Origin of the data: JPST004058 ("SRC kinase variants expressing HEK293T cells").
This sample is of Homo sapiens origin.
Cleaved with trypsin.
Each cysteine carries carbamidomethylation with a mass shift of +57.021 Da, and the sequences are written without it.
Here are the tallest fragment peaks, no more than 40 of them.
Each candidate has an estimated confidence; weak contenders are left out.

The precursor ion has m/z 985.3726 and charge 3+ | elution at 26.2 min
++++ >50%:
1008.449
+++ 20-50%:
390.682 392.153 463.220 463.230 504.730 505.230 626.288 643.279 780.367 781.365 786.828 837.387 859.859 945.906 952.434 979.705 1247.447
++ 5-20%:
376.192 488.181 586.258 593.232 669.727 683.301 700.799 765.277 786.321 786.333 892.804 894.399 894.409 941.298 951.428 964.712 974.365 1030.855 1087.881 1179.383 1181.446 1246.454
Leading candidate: GGGGYGGSGDGY[Phospho]NGFGNDGGYGGGGPGYSGGSR
Confidence: strong, 95%
Could also be: n/a
PTMs: phosphorylation on Y12
Elemental formula: C119H161N38O50P
Theoretical neutral mass: 2953.0961 Da
Precursor mass error: -0.1 ppm
Matched intensity: 64%
Bond coverage: 18 of 32
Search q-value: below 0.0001
Protein: Heterogeneous nuclear ribonucleoprotein A1 (HNRNPA1, P09651)
Location: 233-265
Species: Homo sapiens
Measured neutral mass: 2953.096 Da
Marked peaks: 376.192 y4+ | 390.682 y8++ | 392.153 b5+ | 463.230 y5+ | 488.181 b7-H2O+ | 504.730 y12++ | 505.230 y12++ 13C | 586.258 y13++ | 593.232 b8+ | 626.288 y6+ | 643.279 y15++ | 683.301 y7+ | 700.799 y16++ | 765.277 b10+ | 780.367 y8+ | 786.321 y18++ | 837.387 y9+ | 859.859 y19++ | 894.409 y10+ | 951.428 y11+ | 952.434 y11+ 13C | 979.705 p-NH3+++ | 1008.449 y12+ | 1179.383 b13+ | 1181.446 y25++